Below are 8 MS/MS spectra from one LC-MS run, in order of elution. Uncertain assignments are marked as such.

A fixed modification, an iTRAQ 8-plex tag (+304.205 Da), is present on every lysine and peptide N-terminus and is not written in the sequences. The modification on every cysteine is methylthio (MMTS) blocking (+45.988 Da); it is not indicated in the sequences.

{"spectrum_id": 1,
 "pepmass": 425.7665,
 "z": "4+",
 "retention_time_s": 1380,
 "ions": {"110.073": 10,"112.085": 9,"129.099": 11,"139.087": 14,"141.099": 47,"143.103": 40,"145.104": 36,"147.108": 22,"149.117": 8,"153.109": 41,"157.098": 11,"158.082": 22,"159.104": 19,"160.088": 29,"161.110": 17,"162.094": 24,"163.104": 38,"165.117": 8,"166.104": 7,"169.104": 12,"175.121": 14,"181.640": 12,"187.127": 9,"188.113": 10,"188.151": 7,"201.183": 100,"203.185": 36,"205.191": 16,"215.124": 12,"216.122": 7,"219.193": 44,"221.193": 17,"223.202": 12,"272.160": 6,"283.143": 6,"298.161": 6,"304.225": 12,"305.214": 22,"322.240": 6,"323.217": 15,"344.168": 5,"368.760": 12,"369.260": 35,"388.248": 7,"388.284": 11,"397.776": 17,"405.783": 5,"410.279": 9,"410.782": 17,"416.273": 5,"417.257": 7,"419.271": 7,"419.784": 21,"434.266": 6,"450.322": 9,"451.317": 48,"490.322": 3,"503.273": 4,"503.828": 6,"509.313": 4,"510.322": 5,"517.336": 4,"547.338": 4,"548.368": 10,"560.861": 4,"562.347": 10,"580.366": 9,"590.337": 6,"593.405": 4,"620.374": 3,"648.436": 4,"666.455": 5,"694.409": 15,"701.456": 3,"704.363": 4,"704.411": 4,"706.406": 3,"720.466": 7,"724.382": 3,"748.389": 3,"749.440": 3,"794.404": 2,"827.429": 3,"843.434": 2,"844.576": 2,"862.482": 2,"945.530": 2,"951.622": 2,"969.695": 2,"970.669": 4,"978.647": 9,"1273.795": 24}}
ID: KTPANEK
Probability: 90%
Also possible: none found
Observed mass: 1699.037 Da
Residues the ladder does not order: P3-A4
Marked peaks: 451.317 y1 +K, 580.366 y2 +E, 694.409 y3 +N, 862.482 y5 +PA, 369.260 b1++ +K, 419.784 b2++ +T, 503.828 b4++ +PA, 560.861 b5++ +N, 562.347 y2-H2O, 945.530 y6-H2O, 410.782 b2-H2O++, 305.214 cleaved tag

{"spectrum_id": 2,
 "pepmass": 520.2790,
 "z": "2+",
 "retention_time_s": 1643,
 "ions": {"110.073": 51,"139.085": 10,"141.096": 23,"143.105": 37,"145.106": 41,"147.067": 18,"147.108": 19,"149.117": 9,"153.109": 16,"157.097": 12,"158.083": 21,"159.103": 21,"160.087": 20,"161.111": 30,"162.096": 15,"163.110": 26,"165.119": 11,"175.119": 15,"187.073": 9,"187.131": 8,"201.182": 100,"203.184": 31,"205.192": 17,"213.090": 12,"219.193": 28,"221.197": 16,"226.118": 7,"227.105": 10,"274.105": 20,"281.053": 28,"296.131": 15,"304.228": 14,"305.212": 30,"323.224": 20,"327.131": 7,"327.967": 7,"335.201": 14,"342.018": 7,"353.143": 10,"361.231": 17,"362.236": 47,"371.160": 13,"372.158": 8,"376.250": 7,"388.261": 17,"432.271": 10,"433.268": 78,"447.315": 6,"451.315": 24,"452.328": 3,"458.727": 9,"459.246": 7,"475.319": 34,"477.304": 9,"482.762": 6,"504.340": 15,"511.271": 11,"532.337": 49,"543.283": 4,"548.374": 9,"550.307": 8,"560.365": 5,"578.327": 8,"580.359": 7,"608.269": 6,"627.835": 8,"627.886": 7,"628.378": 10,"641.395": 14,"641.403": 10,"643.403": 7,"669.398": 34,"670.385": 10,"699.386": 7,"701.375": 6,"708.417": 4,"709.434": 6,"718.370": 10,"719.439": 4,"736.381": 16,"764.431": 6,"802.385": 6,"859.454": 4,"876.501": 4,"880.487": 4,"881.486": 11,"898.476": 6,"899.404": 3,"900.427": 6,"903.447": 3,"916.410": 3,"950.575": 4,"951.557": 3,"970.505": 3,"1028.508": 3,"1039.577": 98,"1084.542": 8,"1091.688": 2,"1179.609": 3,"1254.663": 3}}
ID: none found
Observed mass: 1038.543 Da

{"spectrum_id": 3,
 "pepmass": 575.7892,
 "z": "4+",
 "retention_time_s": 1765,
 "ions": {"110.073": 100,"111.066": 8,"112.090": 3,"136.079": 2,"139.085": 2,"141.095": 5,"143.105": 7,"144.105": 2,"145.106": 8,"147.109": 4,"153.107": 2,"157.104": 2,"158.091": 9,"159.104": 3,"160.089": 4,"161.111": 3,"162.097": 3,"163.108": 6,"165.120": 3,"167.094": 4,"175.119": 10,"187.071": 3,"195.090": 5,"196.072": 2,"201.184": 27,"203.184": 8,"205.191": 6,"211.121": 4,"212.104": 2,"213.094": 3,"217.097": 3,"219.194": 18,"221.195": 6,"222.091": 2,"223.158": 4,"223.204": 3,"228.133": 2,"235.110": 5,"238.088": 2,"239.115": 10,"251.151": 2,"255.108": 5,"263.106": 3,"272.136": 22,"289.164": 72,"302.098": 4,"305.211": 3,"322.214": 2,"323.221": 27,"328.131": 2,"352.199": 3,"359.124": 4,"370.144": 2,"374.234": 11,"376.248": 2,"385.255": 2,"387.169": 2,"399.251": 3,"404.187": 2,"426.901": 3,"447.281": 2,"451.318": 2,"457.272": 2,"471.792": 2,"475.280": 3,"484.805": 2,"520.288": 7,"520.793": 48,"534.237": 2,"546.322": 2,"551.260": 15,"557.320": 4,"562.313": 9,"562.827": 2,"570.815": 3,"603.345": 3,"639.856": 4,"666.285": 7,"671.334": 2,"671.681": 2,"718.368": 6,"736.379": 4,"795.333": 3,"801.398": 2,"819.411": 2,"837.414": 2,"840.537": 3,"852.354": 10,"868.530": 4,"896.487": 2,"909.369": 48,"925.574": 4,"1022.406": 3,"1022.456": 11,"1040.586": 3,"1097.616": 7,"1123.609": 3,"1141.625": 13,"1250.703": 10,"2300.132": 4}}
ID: none found
Observed mass: 2299.128 Da

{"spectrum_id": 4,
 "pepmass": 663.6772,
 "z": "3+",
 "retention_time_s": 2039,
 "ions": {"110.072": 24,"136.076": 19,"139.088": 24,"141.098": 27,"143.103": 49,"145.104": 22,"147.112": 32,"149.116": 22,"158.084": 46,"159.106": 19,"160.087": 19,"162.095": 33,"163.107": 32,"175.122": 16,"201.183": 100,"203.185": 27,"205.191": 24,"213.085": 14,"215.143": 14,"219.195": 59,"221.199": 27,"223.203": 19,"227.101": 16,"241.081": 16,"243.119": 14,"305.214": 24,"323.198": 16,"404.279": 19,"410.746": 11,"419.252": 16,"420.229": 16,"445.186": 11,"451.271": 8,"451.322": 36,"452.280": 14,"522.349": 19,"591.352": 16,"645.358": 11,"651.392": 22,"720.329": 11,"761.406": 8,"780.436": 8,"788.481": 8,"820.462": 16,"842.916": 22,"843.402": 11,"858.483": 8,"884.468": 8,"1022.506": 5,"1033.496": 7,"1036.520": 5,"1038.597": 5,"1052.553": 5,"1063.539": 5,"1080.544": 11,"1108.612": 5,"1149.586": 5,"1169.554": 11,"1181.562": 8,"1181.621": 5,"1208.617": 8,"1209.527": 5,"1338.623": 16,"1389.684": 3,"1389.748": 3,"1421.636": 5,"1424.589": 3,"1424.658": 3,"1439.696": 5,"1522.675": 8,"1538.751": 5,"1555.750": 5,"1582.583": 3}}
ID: FRPDMEEEEAK
Probability: 90%
Also possible: none found
Observed mass: 1988.010 Da
Residues the ladder does not order: R2-D4, M5-E6
Marked peaks: 451.322 y1 +K, 522.349 y2 +A, 651.392 y3 +E, 780.436 y4 +E, 1169.554 y7 +MEE, 452.280 b1 +F, 820.462 b4 +RPD, 1080.544 b6 +ME, 1338.623 b8 +EE, 591.352 b2-NH3, 1063.539 b6-NH3, 305.214 cleaved tag

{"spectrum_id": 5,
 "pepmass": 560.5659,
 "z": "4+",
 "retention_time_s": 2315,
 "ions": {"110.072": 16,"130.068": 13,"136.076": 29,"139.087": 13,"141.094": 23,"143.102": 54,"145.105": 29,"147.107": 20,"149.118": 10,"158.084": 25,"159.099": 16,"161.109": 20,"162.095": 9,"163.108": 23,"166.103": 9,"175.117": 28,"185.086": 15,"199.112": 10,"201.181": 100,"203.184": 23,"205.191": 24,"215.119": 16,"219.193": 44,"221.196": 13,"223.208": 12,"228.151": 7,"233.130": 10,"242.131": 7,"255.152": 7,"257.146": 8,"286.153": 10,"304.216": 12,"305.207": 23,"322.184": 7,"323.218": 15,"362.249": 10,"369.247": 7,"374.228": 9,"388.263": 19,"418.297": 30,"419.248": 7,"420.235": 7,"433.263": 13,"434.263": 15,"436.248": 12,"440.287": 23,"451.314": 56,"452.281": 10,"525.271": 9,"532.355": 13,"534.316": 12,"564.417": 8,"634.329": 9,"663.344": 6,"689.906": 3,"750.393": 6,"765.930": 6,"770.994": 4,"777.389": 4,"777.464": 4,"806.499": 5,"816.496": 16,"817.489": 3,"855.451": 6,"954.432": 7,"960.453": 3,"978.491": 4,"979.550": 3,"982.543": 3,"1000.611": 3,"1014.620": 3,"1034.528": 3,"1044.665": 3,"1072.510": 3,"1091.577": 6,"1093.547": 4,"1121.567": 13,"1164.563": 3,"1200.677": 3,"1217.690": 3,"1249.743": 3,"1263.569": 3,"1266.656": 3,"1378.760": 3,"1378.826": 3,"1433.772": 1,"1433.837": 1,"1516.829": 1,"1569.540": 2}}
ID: no peptide assigned
Observed mass: 2238.234 Da

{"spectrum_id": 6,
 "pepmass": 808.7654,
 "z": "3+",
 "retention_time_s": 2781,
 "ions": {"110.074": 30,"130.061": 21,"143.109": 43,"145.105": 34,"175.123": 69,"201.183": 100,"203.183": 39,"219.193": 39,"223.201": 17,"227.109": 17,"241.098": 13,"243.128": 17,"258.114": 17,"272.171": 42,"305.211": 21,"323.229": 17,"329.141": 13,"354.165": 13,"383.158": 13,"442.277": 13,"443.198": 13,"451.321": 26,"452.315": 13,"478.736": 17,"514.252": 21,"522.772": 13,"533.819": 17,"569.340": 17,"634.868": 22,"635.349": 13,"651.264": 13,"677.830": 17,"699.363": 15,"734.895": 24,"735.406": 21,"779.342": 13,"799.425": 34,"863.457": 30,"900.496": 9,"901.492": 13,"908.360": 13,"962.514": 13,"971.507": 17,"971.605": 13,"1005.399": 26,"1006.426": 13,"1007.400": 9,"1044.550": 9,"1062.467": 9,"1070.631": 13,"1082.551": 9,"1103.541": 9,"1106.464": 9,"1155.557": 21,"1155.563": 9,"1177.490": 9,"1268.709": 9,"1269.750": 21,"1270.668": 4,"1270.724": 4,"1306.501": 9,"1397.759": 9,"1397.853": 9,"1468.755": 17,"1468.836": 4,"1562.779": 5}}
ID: QEQHEAQAQVAELELQLR
Probability: 90%
Also possible: none found
Observed mass: 2423.274 Da
Residues the ladder does not order: Q1-H4, A8-Q9, V10-A11, E12-R18
Marked peaks: 900.496 y7, 635.349 y11++, 1397.759 y12 +Q, 734.895 y13++ +A, 799.425 y14++ +E, 478.736 b5++, 514.252 b6++ +A, 1155.563 b7 +Q, 677.830 b9++ +AQ, 305.211 cleaved tag

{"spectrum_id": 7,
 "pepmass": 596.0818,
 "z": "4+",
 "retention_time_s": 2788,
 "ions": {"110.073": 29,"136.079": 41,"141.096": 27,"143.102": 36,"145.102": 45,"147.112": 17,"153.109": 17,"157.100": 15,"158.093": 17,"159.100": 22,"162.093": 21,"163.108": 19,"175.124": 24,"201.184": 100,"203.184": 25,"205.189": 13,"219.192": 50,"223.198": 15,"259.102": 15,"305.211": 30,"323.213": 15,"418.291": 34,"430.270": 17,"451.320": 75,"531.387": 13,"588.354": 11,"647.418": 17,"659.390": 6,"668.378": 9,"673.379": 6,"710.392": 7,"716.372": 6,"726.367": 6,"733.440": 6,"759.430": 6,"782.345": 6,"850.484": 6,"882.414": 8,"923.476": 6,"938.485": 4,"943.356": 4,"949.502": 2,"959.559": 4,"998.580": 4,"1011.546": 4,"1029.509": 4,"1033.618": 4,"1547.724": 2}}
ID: unknown
Observed mass: 2380.298 Da

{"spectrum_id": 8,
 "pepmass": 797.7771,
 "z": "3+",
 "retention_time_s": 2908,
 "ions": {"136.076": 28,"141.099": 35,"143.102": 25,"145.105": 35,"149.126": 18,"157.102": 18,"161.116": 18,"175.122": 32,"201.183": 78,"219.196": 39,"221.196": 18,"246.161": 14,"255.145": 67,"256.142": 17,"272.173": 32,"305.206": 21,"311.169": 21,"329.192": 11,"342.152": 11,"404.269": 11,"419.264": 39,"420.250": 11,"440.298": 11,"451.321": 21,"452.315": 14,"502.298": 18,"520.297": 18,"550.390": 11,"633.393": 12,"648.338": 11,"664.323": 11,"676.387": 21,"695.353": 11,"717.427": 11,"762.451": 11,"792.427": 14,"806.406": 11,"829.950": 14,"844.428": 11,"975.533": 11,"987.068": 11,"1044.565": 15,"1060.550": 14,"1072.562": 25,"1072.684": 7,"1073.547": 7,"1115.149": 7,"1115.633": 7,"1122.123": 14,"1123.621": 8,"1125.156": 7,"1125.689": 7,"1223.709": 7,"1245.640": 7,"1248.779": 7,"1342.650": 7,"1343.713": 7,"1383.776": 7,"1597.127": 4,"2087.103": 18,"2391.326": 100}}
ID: NTLTNIAMRPGLEGYALPR
Probability: 90%
Also possible: none found
Observed mass: 2390.309 Da
Residues the ladder does not order: T4-R9, G11-E13, G14-L17
Marked peaks: 175.122 y1 +R, 272.173 y2 +P, 676.387 y6, 975.533 y9 +GLE, 1072.562 y10 +P, 419.264 b1 +N, 520.297 b2 +T, 633.393 b3 +L, 255.145 y2-NH3, 502.298 b2-H2O, 717.427 b4-NH3, 2391.326 p, 136.076 Imm-Y

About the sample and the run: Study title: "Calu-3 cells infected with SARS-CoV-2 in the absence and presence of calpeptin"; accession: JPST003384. This one is from Homo sapiens. The study examines how the proteome of the human lung adenocarcinoma cell line Calu-3 changes on SARS-CoV-2 infection. Infection was done with and without calpeptin, a cysteine protease inhibitor that acts on the viral protease Mpro and on host cathepsin L and calpain. Each sample was fractionated, apparently by cation exchange, and the fractions were analysed by LC-MS/MS. Sample conditions: strain: Calu-3; material: cells. Protein cleavage by trypsin. The instrument used was TripleTOF 5600.